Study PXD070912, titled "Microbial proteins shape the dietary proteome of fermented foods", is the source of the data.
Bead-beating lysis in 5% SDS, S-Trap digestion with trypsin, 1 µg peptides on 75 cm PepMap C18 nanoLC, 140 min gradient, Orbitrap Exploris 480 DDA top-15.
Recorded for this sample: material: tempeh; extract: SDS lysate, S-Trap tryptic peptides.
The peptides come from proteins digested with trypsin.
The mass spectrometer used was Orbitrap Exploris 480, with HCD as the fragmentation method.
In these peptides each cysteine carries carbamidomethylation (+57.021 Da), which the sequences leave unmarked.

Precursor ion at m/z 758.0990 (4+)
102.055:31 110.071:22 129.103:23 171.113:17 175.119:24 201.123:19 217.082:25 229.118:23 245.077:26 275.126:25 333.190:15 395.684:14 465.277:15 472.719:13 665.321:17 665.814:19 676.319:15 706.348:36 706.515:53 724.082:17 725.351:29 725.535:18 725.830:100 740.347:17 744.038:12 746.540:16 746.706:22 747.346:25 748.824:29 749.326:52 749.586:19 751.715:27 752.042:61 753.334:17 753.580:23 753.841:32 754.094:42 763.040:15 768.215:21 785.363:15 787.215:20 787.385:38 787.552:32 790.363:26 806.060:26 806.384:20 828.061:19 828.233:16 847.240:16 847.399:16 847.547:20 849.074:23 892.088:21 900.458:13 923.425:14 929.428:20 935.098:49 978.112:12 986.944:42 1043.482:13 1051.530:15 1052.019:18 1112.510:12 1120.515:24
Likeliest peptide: HHGSTGVNPGIDTHNQQHGTTGGYAGDTGR (90%)
Theoretical neutral mass: 3028.3520 Da; Explained intensity: 27%; Backbone bonds with an ion: 10 of 29; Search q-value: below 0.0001; Residues the ladder does not order: G3-V7, P9-G10, T13-N15, Q16-H18, G19-D27, T28-G29
Interpreted peaks:
175.12 → y1
333.19 → y3
1112.51 → y12
753.33 → y15 2+
929.43 → y18 2+
986.94 → y19 2+
1043.48 → y20 2+
1120.52 → y22 2+
747.35 → y22 3+
785.36 → y23 3+
275.13 → b2
676.32 → b7
790.36 → b8
395.68 → b8 2+
472.72 → b10 2+
753.58 → p-H2O 4+
753.84 → p-NH3 4+
110.07 → imm H
754.09 → p-NH3 4+ isotope